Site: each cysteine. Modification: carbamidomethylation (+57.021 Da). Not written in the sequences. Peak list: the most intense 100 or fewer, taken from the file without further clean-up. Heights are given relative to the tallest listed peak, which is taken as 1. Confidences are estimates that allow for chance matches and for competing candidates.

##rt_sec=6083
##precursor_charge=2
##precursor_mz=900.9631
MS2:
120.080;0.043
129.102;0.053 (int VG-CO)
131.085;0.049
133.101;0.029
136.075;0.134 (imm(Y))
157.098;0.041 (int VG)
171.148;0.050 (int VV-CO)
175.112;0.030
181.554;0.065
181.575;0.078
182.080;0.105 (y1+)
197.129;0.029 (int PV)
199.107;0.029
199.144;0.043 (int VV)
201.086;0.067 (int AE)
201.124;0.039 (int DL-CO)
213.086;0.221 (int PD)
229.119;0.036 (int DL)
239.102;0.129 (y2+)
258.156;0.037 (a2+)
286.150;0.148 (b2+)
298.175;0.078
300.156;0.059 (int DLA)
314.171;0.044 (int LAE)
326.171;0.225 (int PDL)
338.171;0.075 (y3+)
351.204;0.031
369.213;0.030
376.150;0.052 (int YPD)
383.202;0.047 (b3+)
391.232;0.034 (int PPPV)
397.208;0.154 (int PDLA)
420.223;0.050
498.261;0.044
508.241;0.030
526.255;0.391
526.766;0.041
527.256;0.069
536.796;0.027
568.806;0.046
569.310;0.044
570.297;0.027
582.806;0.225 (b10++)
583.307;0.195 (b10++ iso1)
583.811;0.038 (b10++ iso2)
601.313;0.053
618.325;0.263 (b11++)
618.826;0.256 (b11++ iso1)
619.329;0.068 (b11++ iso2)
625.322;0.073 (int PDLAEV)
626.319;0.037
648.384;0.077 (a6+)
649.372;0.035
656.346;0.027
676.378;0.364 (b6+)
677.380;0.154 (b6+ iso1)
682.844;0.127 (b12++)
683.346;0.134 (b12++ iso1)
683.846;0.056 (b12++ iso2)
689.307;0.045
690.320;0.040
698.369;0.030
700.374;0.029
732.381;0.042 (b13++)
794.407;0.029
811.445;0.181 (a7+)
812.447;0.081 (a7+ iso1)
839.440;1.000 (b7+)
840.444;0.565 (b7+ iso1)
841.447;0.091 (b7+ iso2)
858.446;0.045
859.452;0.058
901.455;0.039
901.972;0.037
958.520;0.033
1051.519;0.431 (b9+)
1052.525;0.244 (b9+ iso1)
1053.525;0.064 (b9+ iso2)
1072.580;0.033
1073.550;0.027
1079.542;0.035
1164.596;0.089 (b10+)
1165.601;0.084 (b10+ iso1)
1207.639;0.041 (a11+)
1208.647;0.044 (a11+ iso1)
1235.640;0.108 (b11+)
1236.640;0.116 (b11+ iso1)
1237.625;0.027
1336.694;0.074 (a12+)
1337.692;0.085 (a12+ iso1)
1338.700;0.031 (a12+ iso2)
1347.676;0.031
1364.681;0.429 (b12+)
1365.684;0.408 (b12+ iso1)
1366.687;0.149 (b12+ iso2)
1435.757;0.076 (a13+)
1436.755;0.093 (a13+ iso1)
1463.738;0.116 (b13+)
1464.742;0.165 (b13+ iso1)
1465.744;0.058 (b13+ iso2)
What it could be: {"REPPPVYPDLAEVVGY": "99%"}
Modified residues: none; Calculated mass: 1799.9094 Da; Mass error: +1.2 ppm; Bond coverage: 11 of 15; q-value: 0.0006; Protein match: Acyl-coenzyme A diphosphatase NUDT19 (NUDT19, A8MXV4); Protein positions: 222-237; Organism: Homo sapiens; Observed mass: 1799.912 Da; Residues the ladder does not order: R1-E2, P4-V6, P8-D9

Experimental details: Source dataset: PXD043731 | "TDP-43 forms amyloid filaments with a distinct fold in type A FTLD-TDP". Species sampled: Homo sapiens. Protein cleavage by chymotrypsin. Instrument and fragmentation method: Orbitrap Eclipse, HCD.